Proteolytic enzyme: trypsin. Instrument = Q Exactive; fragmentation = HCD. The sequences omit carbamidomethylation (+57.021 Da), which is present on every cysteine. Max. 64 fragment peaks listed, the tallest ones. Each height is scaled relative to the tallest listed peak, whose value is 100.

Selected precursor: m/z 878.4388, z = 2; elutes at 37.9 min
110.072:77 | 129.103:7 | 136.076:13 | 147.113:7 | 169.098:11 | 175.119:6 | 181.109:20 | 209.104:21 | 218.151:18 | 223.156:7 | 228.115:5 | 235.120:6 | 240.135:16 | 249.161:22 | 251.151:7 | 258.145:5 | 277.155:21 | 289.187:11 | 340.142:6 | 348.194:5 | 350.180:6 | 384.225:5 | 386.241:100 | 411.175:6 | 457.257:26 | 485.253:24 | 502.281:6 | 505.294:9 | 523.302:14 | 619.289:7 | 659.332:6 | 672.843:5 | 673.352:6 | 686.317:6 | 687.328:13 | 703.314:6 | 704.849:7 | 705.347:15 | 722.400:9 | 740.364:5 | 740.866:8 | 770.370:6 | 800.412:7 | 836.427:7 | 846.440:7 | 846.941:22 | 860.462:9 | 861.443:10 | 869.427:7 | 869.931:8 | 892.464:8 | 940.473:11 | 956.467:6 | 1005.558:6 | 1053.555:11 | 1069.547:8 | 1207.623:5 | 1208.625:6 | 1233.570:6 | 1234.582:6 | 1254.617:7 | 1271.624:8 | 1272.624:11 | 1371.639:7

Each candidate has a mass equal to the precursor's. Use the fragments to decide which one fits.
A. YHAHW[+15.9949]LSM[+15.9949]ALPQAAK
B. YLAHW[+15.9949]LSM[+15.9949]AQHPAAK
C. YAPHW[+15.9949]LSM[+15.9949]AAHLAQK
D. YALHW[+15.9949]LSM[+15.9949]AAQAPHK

YLAHW[+15.9949]LSM[+15.9949]AQHPAAK, option B. Match counts for b and y ions: 3 for A, 18 for B, 1 for C and 11 for D.

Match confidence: very likely
Peak identities: 147.113 y1 | 218.151 y2 | 289.187 y3 | 386.241 y4 | 523.302 y5 | 722.400 y7 | 869.427 y8 | 956.467 y9 | 1069.547 y10 | 1271.624 y11 | 704.849 y12 2+ | 740.364 y13 2+ | 277.155 b2 | 348.194 b3 | 485.253 b4 | 687.328 b5 | 800.412 b6 | 1233.570 b10 | 129.103 y1-H2O | 892.464 y9-CH4SO | 1207.623 y11-CH4SO | 672.843 y12-CH4SO 2+ | 249.161 a2 | 457.257 a4 | 659.332 a5 | 846.440 parent-CH4SO 2+ | 869.931 parent-NH3 2+ | 169.098 int. PA | 181.109 int. AH-CO | 209.104 int. AH | 235.120 int. HP | 240.135 int. PAA | 340.142 int. HW[+15.9949] | 110.072 immonium H | 136.076 immonium Y | 740.866 y13 2+ isotope | 1208.625 y11-CH4SO isotope | 1234.582 b10 isotope | 1272.624 y11 isotope